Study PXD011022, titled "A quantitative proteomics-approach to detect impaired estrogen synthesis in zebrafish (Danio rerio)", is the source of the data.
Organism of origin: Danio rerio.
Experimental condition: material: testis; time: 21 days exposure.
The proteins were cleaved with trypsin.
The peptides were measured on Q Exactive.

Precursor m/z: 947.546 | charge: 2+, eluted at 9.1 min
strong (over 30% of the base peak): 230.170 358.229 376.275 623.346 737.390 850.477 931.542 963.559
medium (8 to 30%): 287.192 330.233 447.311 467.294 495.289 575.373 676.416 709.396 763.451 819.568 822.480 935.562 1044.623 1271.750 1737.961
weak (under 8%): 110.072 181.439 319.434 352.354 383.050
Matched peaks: 110.072 = imm(H); 230.170 = intact tag; 287.192 = b1; 330.233 = a2; 358.229 = b2; 376.275 = y1; 447.311 = y2; 467.294 = a3; 495.289 = b3; 575.373 = y4; 623.346 = b4; 676.416 = y5; 709.396 = a5; 737.390 = b5; 763.451 = y6; 822.480 = a6; 850.477 = b6; 931.542 = y8; 935.562 = a7; 963.559 = b7; 1044.623 = y9; 1271.750 = y11
Candidates:
1. [TMT6plex]-GAHQNIIPASTGAAK[TMT6plex], 0.99
PTMs: a TMT 6/10/11-plex tag on the N-terminus and a TMT 6/10/11-plex tag on K15
Calculated mass: 1893.0838 Da
Backbone bonds with an ion: 12 of 14
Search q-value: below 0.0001
From protein: Glyceraldehyde-3-phosphate dehydrogenase 2 (gapdh-2, Q5MJ86)
Protein's organism: Danio rerio
Neutral mass: 1893.077 Da
Residues the ladder does not order: P8-A9, G12-A13